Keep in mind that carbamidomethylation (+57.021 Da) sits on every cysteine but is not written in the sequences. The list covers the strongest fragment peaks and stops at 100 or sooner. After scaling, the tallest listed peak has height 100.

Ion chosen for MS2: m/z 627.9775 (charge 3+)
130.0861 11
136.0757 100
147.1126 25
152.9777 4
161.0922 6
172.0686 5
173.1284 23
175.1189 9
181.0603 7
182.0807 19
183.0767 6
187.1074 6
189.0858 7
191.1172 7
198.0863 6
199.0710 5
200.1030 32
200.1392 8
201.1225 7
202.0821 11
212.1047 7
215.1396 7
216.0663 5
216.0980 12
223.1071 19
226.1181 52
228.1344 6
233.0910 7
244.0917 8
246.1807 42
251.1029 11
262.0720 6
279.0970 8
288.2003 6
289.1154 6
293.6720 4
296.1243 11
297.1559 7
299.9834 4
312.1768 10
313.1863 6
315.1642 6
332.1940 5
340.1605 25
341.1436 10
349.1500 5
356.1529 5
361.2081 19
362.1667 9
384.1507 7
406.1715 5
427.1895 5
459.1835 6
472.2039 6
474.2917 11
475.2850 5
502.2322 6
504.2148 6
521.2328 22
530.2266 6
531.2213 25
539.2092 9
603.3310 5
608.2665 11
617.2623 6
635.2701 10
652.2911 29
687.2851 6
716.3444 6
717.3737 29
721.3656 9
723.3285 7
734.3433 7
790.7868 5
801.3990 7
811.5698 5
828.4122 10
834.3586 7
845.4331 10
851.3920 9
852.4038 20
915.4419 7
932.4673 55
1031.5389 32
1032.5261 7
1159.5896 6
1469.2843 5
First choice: YSSSNIAQVSQNEIDVK 99%
Mass error: -0.5 ppm
Bond coverage: 13 of 16
From protein: HP domain-containing protein (TRIADDRAFT_29447, B3S5C6)
Protein positions: 352-368
Order not fixed by the main ion series: Y1-S2, S3-N5
Ions assigned:
- imm Y, 136.0757
- y8, 932.4673
- y2, 246.1807
- internal AQ, 200.1030
- y9, 1031.5389
- b6, 652.2911
- y6, 717.3737
- y1, 147.1126
- y3, 361.2081
- a2, 223.1071
- internal SQ, 216.0980
- y1-NH3, 130.0861
- y4, 474.2917
- b2, 251.1029
- internal SN, 202.0821
- y7-NH3, 828.4122
- b6-NH3, 635.2701
- y7, 845.4331
- b5, 539.2092
- b8, 851.3920
- internal NE, 244.0917
- internal NI-CO, 200.1392
- b2-H2O, 233.0910
- b8-NH3, 834.3586
- y8-NH3, 915.4419
- internal SNI-H2O, 297.1559
- b7, 723.3285
- internal SNI, 315.1642
- internal SQNE, 459.1835
- y10, 1159.5896
- internal SSN, 289.1154
- internal VS, 187.1074
- internal NEID, 472.2039
- internal NI, 228.1344
- internal IAQ, 313.1863
- internal SQ-H2O, 198.0863
- y5, 603.3310

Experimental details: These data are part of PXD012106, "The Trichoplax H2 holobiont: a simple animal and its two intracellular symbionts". Species: Trichoplax sp. H2. The sample: material: whole animals. Proteolytic enzyme: trypsin. Instrument = Q Exactive; fragmentation = HCD.